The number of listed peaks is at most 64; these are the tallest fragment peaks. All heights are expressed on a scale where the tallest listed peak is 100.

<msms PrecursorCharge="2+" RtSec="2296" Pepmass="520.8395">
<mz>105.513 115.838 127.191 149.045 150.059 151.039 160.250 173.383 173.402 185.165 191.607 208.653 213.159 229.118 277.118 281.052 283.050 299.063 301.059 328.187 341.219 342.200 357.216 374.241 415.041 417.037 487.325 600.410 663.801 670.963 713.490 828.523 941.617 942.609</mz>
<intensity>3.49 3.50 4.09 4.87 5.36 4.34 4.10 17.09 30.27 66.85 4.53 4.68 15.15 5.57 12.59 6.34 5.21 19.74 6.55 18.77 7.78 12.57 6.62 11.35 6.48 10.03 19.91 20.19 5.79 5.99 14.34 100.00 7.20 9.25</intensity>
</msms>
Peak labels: nothing assigned
Possible identities: no reliable match
Measured neutral mass: 1039.664 Da

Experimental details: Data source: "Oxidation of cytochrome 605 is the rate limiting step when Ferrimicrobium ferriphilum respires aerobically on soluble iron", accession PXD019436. Organism of origin: Ferrimicrobium acidiphilum DSM 19497. The sample: run type: fraction series; strain: DSM 19497; material: cells; fraction: basic reverse phase fraction 07. Peptides were produced with trypsin as the protease. Run on Orbitrap Fusion, fragmented with HCD.